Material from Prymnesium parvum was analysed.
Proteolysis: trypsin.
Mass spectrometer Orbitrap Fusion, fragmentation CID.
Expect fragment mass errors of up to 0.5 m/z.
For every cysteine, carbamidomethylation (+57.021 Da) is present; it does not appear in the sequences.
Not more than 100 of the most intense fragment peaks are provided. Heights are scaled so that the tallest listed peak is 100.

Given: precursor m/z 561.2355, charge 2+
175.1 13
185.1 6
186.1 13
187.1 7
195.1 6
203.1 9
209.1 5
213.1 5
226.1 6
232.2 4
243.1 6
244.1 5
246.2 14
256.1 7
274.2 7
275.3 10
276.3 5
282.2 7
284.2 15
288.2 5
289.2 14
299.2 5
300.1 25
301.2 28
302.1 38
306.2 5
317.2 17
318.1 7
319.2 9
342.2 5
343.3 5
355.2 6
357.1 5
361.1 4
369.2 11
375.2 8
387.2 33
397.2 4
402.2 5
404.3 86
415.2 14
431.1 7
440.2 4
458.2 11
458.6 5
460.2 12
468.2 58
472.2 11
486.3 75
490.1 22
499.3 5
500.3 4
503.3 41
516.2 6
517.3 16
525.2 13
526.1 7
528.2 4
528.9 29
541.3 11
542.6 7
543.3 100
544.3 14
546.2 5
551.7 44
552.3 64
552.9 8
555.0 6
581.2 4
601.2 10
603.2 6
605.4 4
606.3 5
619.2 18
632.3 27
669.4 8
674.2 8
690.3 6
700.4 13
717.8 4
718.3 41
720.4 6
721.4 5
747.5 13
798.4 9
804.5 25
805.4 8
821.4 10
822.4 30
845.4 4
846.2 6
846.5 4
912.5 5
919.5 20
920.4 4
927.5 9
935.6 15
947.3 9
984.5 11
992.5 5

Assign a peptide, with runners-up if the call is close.
- DSDGDEVSAAR | 99%

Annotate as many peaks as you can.
246.2 is y2 | 317.2 is y3 | 404.3 is y4 | 503.3 is y5 | 632.3 is y6 | 747.5 is y7 | 804.5 is y8 | 919.5 is y9 | 203.1 is b2 | 318.1 is b3 | 375.2 is b4 | 490.1 is b5 | 619.2 is b6 | 718.3 is b7 | 947.3 is b10 | 299.2 is y3-H2O | 387.2 is y4-NH3 | 486.3 is y5-NH3 | 185.1 is b2-H2O | 300.1 is b3-H2O | 357.1 is b4-H2O | 472.2 is b5-H2O | 601.2 is b6-H2O | 700.4 is b7-H2O | 690.3 is a7 | 175.1 is y1 or a2 | 552.3 is precursor-H2O 2+ | 920.4 is y9 13C

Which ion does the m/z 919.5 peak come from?
Ion: y9. m/z: 919.5. Corresponds to the last 9 residues (DGDEVSAAR), charge 1+.